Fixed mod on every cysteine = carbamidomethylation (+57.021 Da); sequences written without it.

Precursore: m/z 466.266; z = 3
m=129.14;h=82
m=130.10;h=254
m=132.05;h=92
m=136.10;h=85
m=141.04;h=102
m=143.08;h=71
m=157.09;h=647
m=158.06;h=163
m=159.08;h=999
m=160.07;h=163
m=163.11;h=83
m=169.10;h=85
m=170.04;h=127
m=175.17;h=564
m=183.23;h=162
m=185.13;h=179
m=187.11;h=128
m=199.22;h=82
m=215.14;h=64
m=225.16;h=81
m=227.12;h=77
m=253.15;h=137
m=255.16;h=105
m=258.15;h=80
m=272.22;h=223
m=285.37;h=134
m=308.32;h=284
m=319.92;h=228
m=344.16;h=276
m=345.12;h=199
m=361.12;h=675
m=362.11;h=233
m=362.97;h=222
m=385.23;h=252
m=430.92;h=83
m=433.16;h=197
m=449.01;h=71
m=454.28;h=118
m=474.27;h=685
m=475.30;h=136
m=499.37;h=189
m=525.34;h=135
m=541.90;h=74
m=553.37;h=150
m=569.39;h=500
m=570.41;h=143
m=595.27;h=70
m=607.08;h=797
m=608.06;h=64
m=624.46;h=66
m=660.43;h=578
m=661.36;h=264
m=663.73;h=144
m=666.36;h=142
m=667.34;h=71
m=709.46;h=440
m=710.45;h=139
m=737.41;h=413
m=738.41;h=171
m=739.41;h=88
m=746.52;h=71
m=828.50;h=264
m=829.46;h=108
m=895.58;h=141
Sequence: ALLRDPAWIWR
Chance of being right: 0.99
PTMs: none
Calculated mass: 1395.7775 Da
Bond coverage: 9 of 10
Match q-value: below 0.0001
Precursor neutral mass: 1395.776 Da
Stretches of unproven order: L3-R4
Peaks accounted for: 175.17 = y1, 361.12 = y2, 474.27 = y3, 660.43 = y4, 828.50 = y6, 607.08 = y9++, 663.73 = y10++, 185.13 = b2, 454.28 = b4, 569.39 = b5, 285.37 = b5++, 666.36 = b6, 737.41 = b7, 344.16 = y2-NH3, 157.09 = y1-H2O or a2, 159.08 = immonium W, 362.11 = y2 isotope, 475.30 = y3 isotope, 570.41 = b5 isotope, 661.36 = y4 isotope, 667.34 = b6 isotope, 738.41 = b7 isotope, 829.46 = y6 isotope

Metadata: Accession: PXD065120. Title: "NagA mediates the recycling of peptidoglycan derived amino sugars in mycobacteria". This one is from Mycolicibacterium smegmatis. Sample details: material: whole cells; medium: Middlebrook 7H9; time: mid-exponential phase (OD600 0.8); genotype: wild type. Enzymatic digestion was performed using trypsin. Instrument = Orbitrap Fusion. Low-resolution MS/MS; allow 0.5 m/z on fragment masses.